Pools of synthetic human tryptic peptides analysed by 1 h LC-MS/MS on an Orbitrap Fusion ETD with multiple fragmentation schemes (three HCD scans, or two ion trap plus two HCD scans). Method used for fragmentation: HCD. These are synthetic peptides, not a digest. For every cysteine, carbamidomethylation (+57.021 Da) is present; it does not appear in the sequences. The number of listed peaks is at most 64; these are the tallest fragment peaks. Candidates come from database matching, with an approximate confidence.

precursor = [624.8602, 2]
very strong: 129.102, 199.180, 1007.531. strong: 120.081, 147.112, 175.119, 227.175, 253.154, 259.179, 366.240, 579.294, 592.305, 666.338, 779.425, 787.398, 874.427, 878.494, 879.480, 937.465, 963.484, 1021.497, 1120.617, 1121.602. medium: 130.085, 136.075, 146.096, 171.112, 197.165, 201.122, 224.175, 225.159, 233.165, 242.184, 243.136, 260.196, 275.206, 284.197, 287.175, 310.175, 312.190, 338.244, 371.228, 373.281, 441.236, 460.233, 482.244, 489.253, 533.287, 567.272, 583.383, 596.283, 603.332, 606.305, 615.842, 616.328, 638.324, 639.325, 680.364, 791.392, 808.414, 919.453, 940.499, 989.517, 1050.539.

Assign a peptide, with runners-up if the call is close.
KLEVLVNFMR
Estimated confidence: high, 99%

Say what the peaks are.
y8 1007.531, immonium F 120.081, y7 878.494, y6 779.425, y9 1120.617, y5 666.338, y1 175.119, b2 242.184, y8-H2O 989.517, b2-NH3 225.159, y4 567.272, b5 583.383, b2-H2O 224.175, b3 371.228